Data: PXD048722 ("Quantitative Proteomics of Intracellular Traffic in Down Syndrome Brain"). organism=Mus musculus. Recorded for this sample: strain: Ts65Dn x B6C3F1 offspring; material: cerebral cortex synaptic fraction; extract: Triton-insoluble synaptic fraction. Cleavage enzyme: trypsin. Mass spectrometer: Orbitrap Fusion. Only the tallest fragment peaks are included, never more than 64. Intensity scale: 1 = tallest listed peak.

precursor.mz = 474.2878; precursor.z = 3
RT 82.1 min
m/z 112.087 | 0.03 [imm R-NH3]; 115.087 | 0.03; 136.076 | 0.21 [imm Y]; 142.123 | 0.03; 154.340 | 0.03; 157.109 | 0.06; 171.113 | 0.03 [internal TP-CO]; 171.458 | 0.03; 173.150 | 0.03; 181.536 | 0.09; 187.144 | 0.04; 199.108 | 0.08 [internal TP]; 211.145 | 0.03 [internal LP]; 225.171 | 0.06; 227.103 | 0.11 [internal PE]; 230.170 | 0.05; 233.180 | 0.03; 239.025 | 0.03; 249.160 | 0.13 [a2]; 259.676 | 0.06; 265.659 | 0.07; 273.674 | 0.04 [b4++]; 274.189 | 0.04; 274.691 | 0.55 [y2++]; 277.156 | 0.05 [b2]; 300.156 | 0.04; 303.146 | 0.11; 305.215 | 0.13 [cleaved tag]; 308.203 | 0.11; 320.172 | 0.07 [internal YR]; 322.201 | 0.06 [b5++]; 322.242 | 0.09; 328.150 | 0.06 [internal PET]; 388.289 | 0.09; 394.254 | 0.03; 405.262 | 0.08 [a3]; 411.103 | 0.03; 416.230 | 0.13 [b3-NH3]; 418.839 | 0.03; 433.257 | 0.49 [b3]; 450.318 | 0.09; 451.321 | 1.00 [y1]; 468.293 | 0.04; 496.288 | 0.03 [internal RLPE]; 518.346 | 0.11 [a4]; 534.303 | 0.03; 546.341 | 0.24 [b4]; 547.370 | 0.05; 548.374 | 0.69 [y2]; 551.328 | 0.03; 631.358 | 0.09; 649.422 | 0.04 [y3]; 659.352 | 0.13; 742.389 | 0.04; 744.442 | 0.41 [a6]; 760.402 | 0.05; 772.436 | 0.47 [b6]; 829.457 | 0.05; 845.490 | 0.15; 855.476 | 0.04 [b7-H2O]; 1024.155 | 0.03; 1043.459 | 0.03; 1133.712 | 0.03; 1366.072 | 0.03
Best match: LYRLPETPK(+304.21) (very strong)
PTMs: a TMTpro tag on K9; Elemental formula: C60[13C]7H110N14[15N]2O17; Calculated monoisotopic mass: 1419.8410 Da; Precursor error: +0.4 ppm; Cleavages seen: 7 of 8; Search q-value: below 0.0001; Taxon: Mus musculus; Measured neutral mass: 1419.842 Da; Order not fixed by the main ion series: L1-Y2